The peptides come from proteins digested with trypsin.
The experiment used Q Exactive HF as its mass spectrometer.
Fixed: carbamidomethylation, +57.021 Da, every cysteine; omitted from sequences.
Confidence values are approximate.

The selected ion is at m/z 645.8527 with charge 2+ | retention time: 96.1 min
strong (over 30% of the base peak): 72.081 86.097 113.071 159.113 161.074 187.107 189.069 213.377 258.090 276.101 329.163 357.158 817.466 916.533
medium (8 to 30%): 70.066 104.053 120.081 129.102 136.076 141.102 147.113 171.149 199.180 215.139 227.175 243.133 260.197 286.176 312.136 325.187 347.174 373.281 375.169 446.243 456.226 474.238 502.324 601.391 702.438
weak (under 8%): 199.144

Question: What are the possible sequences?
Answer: GMSVVDTVEILK (confidence 99%)

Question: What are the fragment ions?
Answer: {"b2": 189.069, "b4-H2O": 357.158, "a2": 161.074, "Imm-L/I": 86.097, "b3": 276.101, "Imm-V": 72.081, "internal SV": 187.107, "b3-H2O": 258.090, "internal SV-CO": 159.113, "y7": 817.466, "y8": 916.533, "b4": 375.169, "y1": 147.113, "y2": 260.197, "y6": 702.438, "a4": 347.174, "internal IL-CO": 199.180, "y4": 502.324, "y3": 373.281, "internal EI": 243.133, "y5": 601.391, "internal EI-CO": 215.139, "b5-H2O": 456.226, "internal IL": 227.175, "a5": 446.243, "y1-H2O": 129.102, "Imm-M": 104.053, "internal SVV": 286.176, "internal VV-CO": 171.149, "b5": 474.238, "internal VV": 199.144}

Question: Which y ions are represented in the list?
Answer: y1, y2, y3, y4, y5, y6, y7 and y8.

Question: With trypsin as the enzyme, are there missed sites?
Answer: No missed cleavages.

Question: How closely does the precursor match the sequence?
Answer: The theoretical value, m/z 645.8523, yields a relative error of +0.6 ppm.

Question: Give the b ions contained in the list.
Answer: b2, b3, b4 and b5.